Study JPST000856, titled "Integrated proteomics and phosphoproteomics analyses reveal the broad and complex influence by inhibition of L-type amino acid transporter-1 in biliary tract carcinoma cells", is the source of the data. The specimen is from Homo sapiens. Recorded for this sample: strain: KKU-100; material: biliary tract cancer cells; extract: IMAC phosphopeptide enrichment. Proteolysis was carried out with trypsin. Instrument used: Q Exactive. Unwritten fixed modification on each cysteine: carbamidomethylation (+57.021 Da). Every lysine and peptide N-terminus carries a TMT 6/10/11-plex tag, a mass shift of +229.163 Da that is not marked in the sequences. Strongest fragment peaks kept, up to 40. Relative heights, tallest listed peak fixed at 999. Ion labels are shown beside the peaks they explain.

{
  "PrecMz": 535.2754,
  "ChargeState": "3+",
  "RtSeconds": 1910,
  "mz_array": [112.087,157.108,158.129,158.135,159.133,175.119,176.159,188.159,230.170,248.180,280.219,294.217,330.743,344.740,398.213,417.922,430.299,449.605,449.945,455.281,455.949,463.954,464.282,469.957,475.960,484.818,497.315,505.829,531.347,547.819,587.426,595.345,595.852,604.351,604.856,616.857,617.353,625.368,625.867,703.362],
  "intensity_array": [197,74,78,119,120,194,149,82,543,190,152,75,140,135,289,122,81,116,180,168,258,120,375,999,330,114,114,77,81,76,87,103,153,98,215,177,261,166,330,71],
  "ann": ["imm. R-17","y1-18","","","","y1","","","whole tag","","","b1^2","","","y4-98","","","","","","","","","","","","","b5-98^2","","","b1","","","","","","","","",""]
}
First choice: KT[Phospho]PSRPGS[Phospho]R
Match probability: 0.50
Other possibilities: KTPS[Phospho]RPGS[Phospho]R (confidence 0.35)
Positional isomers that this scan does not fully resolve.
Protein match: Dystonin (DST, Q03001)
Measured neutral mass: 1602.804 Da